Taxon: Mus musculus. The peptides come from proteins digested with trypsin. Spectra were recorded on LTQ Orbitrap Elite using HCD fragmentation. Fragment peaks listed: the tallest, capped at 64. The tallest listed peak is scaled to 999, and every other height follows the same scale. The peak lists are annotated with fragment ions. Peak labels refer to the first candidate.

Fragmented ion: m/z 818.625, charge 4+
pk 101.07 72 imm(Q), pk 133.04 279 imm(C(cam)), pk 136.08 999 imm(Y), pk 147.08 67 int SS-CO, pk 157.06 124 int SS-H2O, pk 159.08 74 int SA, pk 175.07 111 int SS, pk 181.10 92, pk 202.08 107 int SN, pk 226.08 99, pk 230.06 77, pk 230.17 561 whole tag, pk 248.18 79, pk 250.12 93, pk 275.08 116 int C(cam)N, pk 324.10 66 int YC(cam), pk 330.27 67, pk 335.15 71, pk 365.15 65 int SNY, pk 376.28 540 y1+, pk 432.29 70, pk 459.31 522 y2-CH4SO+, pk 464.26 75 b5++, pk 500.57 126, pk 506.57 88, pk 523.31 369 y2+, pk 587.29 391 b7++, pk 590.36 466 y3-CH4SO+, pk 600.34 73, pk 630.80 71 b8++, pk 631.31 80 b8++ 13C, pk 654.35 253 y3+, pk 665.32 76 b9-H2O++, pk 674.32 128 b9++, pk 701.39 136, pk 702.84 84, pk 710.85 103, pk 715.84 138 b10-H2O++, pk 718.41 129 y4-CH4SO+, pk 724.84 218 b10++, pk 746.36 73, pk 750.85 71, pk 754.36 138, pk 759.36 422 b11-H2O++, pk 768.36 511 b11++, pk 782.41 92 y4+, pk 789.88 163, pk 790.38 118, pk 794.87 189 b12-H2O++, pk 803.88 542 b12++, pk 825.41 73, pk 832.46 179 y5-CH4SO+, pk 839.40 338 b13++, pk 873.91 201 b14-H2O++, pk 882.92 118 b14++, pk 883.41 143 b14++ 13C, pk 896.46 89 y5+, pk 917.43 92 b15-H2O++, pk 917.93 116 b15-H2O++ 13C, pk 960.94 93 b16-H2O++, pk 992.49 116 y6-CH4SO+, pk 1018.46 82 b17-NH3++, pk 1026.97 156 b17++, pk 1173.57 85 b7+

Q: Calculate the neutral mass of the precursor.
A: Applying (m/z − 1.00728) × 4 yields 3270.471 Da.

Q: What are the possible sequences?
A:
- (tmt)-FERQHMDSSTSAASSSNYC(cam)NQMM(ox)K(tmt) - 95%

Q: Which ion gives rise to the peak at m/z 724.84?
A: That peak, m/z 724.84, is b10++: the first 10 residues (FERQHMDSST), charge 2+.

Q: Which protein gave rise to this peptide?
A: Ribonuclease pancreatic (RNASE1, P61823, Bos taurus), residues 34 to 57.